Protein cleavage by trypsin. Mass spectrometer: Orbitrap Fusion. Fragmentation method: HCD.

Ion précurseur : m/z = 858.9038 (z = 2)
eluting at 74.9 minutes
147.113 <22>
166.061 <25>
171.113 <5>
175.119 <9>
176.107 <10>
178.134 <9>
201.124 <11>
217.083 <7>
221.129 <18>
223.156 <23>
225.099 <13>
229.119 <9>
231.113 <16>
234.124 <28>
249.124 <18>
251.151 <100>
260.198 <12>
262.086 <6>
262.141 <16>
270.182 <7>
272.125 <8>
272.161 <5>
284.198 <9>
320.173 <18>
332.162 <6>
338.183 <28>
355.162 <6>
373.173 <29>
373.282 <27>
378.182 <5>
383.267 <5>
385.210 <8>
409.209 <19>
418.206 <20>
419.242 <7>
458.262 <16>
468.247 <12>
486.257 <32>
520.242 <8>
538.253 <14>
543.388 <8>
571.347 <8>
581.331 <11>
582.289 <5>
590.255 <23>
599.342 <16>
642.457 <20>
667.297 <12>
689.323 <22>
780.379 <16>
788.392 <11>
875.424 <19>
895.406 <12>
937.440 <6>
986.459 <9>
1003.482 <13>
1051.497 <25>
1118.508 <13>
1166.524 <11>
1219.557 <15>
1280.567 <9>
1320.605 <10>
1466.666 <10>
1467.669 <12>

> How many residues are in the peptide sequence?
Peptide length = 15 residues.

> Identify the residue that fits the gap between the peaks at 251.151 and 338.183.
Peak-to-peak difference 87.032; matches serine (S), residue mass 87.032.

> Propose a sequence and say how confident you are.
LHSVNN[+0.9840]GVDLEEFDK - near certain, 98%

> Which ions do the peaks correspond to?
y1 147.113; a2 223.156; b2 251.151; y2 262.141; internal N[+0.9840]GV 272.125; b3-H2O 320.173; b3 338.183; internal GVDL 385.210; y3 409.209; b4-H2O 419.242; y4-H2O 520.242; y4 538.253; y5 667.297; y6 780.379; y7 895.406; b9 937.440; y9 1051.497; y10 1166.524; y11 1280.567; y13 1466.666; y13 iso1 1467.669